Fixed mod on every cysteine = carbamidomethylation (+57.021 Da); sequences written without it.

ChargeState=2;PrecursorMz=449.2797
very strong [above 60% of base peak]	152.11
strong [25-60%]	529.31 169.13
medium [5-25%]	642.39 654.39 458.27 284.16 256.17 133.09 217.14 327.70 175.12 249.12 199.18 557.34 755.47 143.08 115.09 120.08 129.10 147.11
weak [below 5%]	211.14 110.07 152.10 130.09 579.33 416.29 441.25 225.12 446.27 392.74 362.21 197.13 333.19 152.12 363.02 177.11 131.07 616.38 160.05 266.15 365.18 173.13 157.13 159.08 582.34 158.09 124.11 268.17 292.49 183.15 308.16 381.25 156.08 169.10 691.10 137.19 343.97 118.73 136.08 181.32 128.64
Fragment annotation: [(175.12, "y1 +R"), (458.27, "y3 +K[Crotonyl]S"), (529.31, "y4 +A"), (642.39, "y5 +I"), (755.47, "y6 +L"), (143.08, "b2 +AA"), (256.17, "b3 +L"), (158.09, "y1-NH3"), (441.25, "y3-NH3"), (115.09, "a2"), (381.25, "int IAK[Crotonyl]")]
Assignment: AALIAK[Crotonyl]SR (prob. 98%)
Modifications: crotonylation on K6
Molecular formula: C40H72N12O11
Precursor error: +0.6 ppm
Share of listed intensity explained: 29%
Neutral mass: 896.545 Da
Residues the ladder does not order: K6-S7

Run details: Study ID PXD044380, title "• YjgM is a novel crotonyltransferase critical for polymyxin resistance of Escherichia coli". The material is from Escherichia coli. The study asks whether lysine crotonylation occurs in Escherichia coli and how the crotonyltransferase YjgM affects polymyxin resistance through crotonylation of PmrA. Crotonylated peptides were enriched from whole-cell protein digests and analysed by LC-MS/MS. Only one wild-type run is deposited here. Experimental condition: material: whole-cell protein; genotype: wild type; extract: crotonyl-lysine peptide enrichment. Protease used: trypsin. Instrument: Q Exactive; fragmentation: HCD.